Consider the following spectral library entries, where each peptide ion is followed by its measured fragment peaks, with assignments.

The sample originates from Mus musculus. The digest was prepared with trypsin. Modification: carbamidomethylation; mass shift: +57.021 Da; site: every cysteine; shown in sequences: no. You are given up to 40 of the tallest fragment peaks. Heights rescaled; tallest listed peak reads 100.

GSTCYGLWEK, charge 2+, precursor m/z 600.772
101.07 12
102.06 12 imm. E
110.07 26
119.08 11
120.08 24
129.10 86 y1-H2O
130.05 17
130.09 13 y1-NH3
133.04 9 imm. C(cam)
136.08 100 imm. Y
143.12 9
147.11 26 y1
155.08 11
157.10 14
159.09 17 imm. W
175.12 24
183.15 12
199.11 56
228.10 10 b3-H2O
258.14 10 y2-H2O
262.08 9
274.19 11
275.10 23
276.16 10 y2
293.11 8
350.13 10
373.69 38
402.21 16
404.19 14
462.23 20 y3
536.25 25
632.34 35 y5
649.34 17
650.33 9
744.35 11
746.38 40
795.40 37 y6
803.40 34
845.48 9
955.43 22 y7
Assignment confidence: confident

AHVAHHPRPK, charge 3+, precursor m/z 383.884
101.07 4
102.06 4
110.07 100 imm. H
129.10 20 y1-H2O
136.09 6
140.07 4
147.11 4 y1
166.06 9
175.12 9
181.11 12 a2
192.08 13
209.10 29 b2
213.35 6
221.10 6
237.13 5 internal-HV
244.16 4 y2
254.16 10 internal-PR
290.16 6 b3-H2O
308.17 17 b3
313.17 7
313.51 8
317.69 13 y5^2
336.17 10
346.16 5 internal-AHH
360.20 16
369.22 11
379.21 5 b4
386.22 5 y6^2
400.20 4
417.24 7
425.24 4
426.41 4
432.20 5
445.23 8 b8-NH3^2
471.27 13 y8^2
488.27 9 a5
497.24 3
497.32 72 y4
516.27 10 b5
634.38 15 y5
Assignment confidence: confident

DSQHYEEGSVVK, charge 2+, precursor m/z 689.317
101.07 24 imm. Q
110.07 59 imm. H
129.10 65 y1-H2O
130.09 40 y1-NH3
147.11 98 y1
171.15 24 internal-VV-CO
175.12 91
199.14 23 internal-VV
201.09 17
213.12 29
242.15 41
246.18 44 y2
258.14 26
276.16 37
284.16 52
318.12 64
413.20 19
414.21 35
431.21 24
440.19 20 a4
446.27 100
468.18 31 b4
502.24 17
524.26 56 y9^2
579.78 20 y10-NH3^2
582.33 25
598.37 26
631.24 22
631.80 22 y11^2
671.34 54
672.34 54
680.32 17 precursor-H2O^2
680.81 26 precursor-NH3^2
747.39 30 y7
889.33 19 b7
910.45 70 y8
1015.37 43 b9-H2O
1033.38 31 b9
1047.51 38 y9
1114.45 43 b10-H2O
Assignment confidence: confident